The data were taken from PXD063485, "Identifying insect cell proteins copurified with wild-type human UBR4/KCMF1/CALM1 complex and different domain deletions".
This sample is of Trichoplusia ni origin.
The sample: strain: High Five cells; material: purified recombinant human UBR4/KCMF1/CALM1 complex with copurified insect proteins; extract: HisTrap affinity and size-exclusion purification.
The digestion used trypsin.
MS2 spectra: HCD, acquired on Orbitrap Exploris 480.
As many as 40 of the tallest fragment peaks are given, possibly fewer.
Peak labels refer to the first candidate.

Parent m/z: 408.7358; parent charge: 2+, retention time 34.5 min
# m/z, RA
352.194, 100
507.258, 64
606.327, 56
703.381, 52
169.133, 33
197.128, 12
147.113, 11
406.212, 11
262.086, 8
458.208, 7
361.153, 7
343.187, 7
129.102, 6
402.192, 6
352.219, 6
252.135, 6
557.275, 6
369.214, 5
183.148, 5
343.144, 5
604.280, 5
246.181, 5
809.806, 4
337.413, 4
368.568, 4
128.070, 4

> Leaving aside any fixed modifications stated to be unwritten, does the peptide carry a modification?
The answer is yes: carbamidomethylation on C5.

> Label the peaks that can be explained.
y1-H2O at 129.102 | y1 at 147.113 | internal-PV-CO at 169.133 | a2 at 183.148 | internal-PV at 197.128 | y2 at 246.181 | internal-TC[+57.0215] at 262.086 | internal-VTC[+57.0215]-H2O at 343.144 | y6-H2O^2 at 343.187 | y6^2 at 352.194 | internal-VTC[+57.0215] at 361.153 | y3 at 406.212 | internal-PVTC[+57.0215] at 458.208 | y4 at 507.258 | internal-PVTC[+57.0215]V at 557.275 | y5 at 606.327 | y6 at 703.381

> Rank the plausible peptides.
1) IPVTC[+57.0215]VK, probability 99%

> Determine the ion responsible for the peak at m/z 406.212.
m/z: 406.212 | Ion: y3 | Description: the last 3 residues (CVK), charge 1+

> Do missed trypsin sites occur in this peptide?
It has none.

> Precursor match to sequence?
The mass error is -0.6 ppm, as the calculated m/z is 408.7360.